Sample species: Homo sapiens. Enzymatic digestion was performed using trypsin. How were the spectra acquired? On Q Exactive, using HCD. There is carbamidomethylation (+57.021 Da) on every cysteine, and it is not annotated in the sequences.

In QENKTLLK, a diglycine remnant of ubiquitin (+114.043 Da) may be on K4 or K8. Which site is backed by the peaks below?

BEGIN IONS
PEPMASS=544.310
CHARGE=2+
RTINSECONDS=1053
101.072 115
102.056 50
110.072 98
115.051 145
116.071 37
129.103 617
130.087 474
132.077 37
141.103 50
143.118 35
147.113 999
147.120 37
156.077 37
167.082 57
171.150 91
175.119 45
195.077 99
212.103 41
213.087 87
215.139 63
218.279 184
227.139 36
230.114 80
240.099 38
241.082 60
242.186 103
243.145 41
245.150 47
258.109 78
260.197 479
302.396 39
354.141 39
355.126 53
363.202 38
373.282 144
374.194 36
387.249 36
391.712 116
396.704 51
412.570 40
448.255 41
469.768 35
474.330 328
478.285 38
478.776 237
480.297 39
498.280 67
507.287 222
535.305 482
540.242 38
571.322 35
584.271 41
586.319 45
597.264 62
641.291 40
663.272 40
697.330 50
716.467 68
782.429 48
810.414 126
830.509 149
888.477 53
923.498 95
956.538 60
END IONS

K4 is the site: QENK[GG]TLLK. On the basis of y1 at 147.113, y2 at 260.197 and y4 at 474.330, the site that fits is K4, not K8.

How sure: almost certain
Identified fragments: 101.072 a1 | 102.056 immonium E | 129.103 y1-H2O | 130.087 y1-NH3 | 147.113 y1 | 215.139 TL internal | 230.114 a2 | 240.099 b2-H2O | 241.082 b2-NH3 | 242.186 y2-H2O | 258.109 b2 | 260.197 y2 | 354.141 b3-H2O | 355.126 b3-NH3 | 373.282 y3 | 474.330 y4 | 535.305 parent-H2O++ | 571.322 NK[GG]TL internal | 597.264 b4-NH3 | 697.330 b5-H2O | 716.467 y5 | 810.414 b6-H2O | 830.509 y6 | 923.498 b7-H2O